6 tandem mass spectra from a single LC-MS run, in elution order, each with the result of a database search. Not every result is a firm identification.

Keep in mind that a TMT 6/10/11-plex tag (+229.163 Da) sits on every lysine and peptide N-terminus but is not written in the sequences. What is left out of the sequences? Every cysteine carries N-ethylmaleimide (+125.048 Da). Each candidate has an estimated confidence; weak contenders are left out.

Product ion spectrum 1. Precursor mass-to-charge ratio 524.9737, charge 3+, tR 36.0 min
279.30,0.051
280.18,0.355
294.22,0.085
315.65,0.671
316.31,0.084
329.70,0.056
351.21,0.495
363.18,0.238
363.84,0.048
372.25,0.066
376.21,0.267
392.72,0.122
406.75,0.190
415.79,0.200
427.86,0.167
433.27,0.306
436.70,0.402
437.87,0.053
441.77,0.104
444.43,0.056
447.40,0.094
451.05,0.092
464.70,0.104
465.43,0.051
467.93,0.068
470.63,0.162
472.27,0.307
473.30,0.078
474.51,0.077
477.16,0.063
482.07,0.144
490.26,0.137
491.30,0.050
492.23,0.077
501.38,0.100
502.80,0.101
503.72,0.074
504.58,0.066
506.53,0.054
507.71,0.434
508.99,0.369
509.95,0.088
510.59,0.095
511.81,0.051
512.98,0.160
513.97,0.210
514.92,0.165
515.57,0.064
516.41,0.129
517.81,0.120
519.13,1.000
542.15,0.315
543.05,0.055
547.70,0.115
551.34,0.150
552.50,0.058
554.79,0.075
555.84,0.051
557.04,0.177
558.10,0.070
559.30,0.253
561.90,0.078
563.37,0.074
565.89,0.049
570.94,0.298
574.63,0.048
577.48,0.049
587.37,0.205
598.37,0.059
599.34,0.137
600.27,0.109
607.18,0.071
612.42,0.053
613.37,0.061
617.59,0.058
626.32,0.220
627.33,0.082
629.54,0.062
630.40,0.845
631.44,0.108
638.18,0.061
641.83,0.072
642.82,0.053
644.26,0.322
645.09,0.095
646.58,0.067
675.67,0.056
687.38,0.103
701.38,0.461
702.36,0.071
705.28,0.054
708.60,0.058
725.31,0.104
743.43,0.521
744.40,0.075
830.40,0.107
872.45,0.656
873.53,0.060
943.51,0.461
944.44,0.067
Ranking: {"IDVSVEAAS(-h2o)GGK": "90%"}
From protein: Dihydrolipoyl dehydrogenase, mitochondrial (Dld, O08749)
Annotation:
- y1, 376.21
- y2, 433.27
- y3, 490.26
- y4, 559.30
- y4^2+, 280.18
- y5, 630.40
- y5^2+, 315.65
- y6, 701.38
- y6^2+, 351.21
- y7, 830.40
- y7^2+, 415.79
- y8^2+, 465.43
- y9^2+, 508.99
- b4, 644.26
- b5, 743.43
- b6, 872.45
- b6^2+, 436.70
- b7, 943.51
- b8^2+, 507.71
- b9^2+, 542.15
- b10^2+, 570.94
- b11^2+, 599.34
- b4-H2O, 626.32
- b6-H2O^2+, 427.86
- b7^2+ or y3-H2O, 472.27
- parent-H2O^3+, 519.13
- y3 isotope, 491.30
- b4-H2O isotope, 627.33
- y5 isotope, 631.44
- b4 isotope, 645.09
- y6 isotope, 702.36
- b5 isotope, 744.40
- b6 isotope, 873.53
- b7 isotope, 944.44

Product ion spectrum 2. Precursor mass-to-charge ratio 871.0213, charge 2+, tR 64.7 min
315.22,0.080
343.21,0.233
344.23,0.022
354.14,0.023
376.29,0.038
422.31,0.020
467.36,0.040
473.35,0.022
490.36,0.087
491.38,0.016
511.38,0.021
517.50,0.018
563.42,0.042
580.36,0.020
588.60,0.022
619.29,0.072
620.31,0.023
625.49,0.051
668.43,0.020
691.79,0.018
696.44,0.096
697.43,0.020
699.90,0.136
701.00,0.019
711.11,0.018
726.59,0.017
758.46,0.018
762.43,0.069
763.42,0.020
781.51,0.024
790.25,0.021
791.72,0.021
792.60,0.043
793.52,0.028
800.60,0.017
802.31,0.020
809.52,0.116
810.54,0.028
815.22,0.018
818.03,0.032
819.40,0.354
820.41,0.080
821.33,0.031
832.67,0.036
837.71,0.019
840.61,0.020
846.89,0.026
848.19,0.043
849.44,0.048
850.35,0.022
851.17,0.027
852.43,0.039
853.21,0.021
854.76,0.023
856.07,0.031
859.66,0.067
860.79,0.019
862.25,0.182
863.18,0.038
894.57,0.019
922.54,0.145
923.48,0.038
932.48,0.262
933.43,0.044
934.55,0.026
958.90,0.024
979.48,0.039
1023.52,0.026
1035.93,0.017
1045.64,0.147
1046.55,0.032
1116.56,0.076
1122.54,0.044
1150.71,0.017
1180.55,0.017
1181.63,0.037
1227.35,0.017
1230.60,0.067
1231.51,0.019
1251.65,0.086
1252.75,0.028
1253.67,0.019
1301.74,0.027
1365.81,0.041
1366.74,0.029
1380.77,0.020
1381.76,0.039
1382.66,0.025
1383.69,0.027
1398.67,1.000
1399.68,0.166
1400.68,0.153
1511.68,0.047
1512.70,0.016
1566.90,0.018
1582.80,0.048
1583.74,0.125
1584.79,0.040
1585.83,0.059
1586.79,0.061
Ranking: {"LPANALLGE(me)ENK": "90%"}
From protein: Long-chain specific acyl-CoA dehydrogenase, mitochondrial (Acadl, P51174)
Annotation:
- y1, 376.29
- y2, 490.36
- y3, 619.29
- y4, 762.43
- y5, 819.40
- y6, 932.48
- y7, 1045.64
- y8, 1116.56
- y9, 1230.60
- y10, 1301.74
- y11, 1398.67
- y11^2+, 699.90
- b1, 343.21
- b3, 511.38
- b4, 625.49
- b5, 696.44
- b6, 809.52
- b7, 922.54
- b8, 979.48
- b9, 1122.54
- b10, 1251.65
- b11, 1365.81
- y2-NH3, 473.35
- y11-H2O, 1380.77
- y11-NH3, 1381.76
- a1, 315.22
- a5, 668.43
- a6, 781.51
- parent-H2O^2+, 862.25
- y2 isotope, 491.38
- y3 isotope, 620.31
- b5 isotope, 697.43
- y4 isotope, 763.42
- b6 isotope, 810.54
- y5 isotope, 820.41
- b7 isotope, 923.48
- y6 isotope, 933.43
- y7 isotope, 1046.55
- y9 isotope, 1231.51
- b10 isotope, 1252.75
- b11 isotope, 1366.74
- y11-NH3 isotope, 1382.66
- y11 isotope, 1399.68

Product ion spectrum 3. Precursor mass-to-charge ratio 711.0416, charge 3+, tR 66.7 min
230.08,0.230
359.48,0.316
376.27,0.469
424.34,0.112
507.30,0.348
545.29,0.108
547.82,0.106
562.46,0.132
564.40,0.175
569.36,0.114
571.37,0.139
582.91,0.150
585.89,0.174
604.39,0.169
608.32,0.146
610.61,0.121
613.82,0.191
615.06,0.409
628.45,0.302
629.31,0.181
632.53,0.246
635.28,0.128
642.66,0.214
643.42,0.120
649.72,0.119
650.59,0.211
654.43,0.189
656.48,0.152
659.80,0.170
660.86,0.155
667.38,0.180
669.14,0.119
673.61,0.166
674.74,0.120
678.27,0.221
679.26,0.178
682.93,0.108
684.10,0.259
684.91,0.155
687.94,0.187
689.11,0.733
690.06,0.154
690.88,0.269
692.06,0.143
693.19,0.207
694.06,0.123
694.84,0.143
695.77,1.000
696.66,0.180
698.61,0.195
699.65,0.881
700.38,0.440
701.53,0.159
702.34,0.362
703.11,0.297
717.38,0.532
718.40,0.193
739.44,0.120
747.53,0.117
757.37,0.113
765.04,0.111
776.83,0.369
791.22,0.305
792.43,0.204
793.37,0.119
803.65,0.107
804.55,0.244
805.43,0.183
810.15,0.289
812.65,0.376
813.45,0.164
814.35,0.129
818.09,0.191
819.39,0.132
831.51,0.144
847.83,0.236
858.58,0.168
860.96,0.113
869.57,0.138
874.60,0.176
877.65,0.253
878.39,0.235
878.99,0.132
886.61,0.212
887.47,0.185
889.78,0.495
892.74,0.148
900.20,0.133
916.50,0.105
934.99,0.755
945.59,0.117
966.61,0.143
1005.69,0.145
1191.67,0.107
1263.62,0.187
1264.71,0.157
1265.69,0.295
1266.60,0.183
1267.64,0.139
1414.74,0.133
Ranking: {"ELVEGECGGANPLMK with an M+1 precursor": "90%"}
From protein: Peroxisomal targeting signal 1 receptor (Pex5, O09012)
Annotation:
- y1, 376.27
- y2, 507.30
- y4, 717.38
- y4^2+, 359.48
- y5, 831.51
- b3, 571.37
- b4, 700.38
- b5, 757.37
- b9^2+, 615.06
- b10^2+, 650.59
- b13^2+, 812.65
- b5-H2O, 739.44
- y14^2+ or b6, 886.61
- b4 isotope, 701.53
- y4 isotope, 718.40

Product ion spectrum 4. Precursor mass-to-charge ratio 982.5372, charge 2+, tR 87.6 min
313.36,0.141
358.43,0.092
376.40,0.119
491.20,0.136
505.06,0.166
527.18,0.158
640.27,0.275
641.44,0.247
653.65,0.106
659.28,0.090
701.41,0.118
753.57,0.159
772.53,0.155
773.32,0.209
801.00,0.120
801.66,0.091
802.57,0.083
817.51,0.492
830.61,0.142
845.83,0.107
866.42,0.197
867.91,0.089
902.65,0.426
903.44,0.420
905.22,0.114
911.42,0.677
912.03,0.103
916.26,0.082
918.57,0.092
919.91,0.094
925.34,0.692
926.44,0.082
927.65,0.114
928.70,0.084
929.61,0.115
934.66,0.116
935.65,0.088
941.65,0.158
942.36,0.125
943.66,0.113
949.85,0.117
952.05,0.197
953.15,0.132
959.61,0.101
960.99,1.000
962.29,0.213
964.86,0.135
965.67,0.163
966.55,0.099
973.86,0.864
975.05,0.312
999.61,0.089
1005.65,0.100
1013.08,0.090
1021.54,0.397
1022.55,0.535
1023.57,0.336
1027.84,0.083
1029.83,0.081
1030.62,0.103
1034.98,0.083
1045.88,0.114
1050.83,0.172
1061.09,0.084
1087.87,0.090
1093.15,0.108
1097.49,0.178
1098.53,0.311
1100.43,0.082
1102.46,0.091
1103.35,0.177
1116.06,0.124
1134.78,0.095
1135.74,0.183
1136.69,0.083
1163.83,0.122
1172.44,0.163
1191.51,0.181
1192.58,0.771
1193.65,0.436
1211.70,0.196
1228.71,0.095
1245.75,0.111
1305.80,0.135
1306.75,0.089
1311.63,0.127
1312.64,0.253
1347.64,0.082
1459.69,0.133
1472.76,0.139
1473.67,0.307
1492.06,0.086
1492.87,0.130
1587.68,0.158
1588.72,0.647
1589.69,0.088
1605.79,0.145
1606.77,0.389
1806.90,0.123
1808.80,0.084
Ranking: {"QFFTLYN(deam)TLDDK": "65%", "QFFTLYNTLDDK with an M+1 precursor": "20%"}
From protein: Coiled-coil domain-containing protein 93 (Ccdc93, Q7TQK5)
Annotation under the best match:
- y2, 491.20
- y7, 1098.53
- y8, 1211.70
- y9, 1312.64
- y10, 1459.69
- y11, 1606.77
- b5, 866.42
- b10, 1473.67
- b11, 1588.72
- y4-H2O, 701.41
- parent-H2O^2+, 973.86
- b11 isotope, 1589.69

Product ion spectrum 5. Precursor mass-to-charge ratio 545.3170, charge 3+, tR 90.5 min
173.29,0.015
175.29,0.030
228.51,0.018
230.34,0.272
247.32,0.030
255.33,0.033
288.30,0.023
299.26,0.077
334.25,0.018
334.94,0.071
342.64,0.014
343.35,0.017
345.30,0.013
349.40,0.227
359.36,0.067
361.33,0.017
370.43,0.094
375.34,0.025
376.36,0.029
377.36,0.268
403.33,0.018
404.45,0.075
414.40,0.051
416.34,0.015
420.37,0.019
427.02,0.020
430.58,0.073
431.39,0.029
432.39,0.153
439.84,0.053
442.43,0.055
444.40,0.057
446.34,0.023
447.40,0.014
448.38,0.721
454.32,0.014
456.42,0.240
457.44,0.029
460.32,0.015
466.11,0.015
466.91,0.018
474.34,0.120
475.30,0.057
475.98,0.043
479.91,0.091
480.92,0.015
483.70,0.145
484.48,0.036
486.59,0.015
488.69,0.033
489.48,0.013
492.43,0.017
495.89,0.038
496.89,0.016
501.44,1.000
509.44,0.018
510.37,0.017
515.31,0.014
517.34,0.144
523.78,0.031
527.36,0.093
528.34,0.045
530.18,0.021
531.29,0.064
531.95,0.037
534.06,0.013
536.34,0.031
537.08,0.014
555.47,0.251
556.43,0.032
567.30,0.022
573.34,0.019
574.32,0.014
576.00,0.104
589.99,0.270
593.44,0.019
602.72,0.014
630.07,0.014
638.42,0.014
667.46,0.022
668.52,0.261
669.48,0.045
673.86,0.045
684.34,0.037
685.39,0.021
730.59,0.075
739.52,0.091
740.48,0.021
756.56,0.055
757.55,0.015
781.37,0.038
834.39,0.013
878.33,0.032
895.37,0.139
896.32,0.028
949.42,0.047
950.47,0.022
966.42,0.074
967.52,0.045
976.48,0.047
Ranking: {"LVILANN(-nh3)CPALR": "55%", "LVILAN(-nh3)NCPALR": "20%"}
Annotation under the best match:
- y2, 288.30
- y3, 359.36
- y4, 456.42
- y5, 684.34
- y6, 781.37
- y7, 895.37
- y7^2+, 448.38
- y8, 966.42
- y8^2+, 483.70
- b2, 442.43
- b3, 555.47
- b4, 668.52
- b5, 739.52
- b5^2+, 370.43
- b8^2+, 589.99
- b10^2+, 673.86
- a2, 414.40
- a3, 527.36
- y4 isotope, 457.44
- b3 isotope, 556.43
- b4 isotope, 669.48
- y5 isotope, 685.39
- b5 isotope, 740.48
- y7 isotope, 896.32
- y8 isotope, 967.52

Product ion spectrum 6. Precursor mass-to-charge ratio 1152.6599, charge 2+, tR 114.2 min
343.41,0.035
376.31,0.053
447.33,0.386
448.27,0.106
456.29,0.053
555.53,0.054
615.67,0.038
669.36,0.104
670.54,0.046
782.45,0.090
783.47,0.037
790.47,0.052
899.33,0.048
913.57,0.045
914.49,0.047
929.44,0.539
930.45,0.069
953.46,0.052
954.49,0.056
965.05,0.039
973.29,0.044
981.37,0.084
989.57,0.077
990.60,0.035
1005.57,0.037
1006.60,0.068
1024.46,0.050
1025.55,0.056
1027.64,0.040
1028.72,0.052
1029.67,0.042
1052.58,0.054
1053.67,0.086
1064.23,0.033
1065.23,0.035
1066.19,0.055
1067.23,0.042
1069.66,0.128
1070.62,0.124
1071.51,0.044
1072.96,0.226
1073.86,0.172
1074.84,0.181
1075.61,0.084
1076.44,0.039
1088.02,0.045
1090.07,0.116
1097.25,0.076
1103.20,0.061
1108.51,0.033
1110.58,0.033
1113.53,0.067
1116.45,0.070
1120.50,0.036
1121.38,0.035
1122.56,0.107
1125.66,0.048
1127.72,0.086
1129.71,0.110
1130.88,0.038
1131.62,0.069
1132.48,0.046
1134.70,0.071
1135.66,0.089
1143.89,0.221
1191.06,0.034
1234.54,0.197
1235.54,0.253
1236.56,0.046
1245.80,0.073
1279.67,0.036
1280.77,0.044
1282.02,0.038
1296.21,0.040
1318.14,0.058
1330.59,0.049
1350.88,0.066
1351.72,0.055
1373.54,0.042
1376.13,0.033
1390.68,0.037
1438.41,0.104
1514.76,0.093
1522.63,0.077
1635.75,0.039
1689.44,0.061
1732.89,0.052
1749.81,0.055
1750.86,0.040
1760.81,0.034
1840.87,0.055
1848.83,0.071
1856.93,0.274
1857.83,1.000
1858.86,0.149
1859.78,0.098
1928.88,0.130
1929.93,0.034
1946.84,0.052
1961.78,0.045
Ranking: {"LIVN(deam)LMRPLAYCDAK": "90%"}
Annotation:
- y1, 376.31
- y2, 447.33
- y5, 953.46
- y6, 1024.46
- y8, 1234.54
- y9, 1390.68
- y12, 1749.81
- y13, 1848.83
- y14^2+, 981.37
- b2, 456.29
- b6, 914.49
- b9, 1280.77
- b10, 1351.72
- b11, 1514.76
- b13, 1857.83
- b13^2+, 929.44
- b14, 1928.88
- y7-NH3, 1120.50
- y9-NH3, 1373.54
- b7-H2O, 1052.58
- b7-NH3, 1053.67
- b13-NH3, 1840.87
- y2 isotope, 448.27
- y12 isotope, 1750.86
- b13 isotope, 1858.86
- b14 isotope, 1929.93

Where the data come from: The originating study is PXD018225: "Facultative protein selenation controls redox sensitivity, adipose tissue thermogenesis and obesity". Biological source: Mus musculus. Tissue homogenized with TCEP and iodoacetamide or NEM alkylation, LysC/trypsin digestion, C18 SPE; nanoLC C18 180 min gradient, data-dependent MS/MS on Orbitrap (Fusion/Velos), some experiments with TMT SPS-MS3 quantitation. Proteolytic enzyme: trypsin. Acquired on LTQ Orbitrap Velos with CID. Low-resolution MS/MS; allow 0.5 m/z on fragment masses.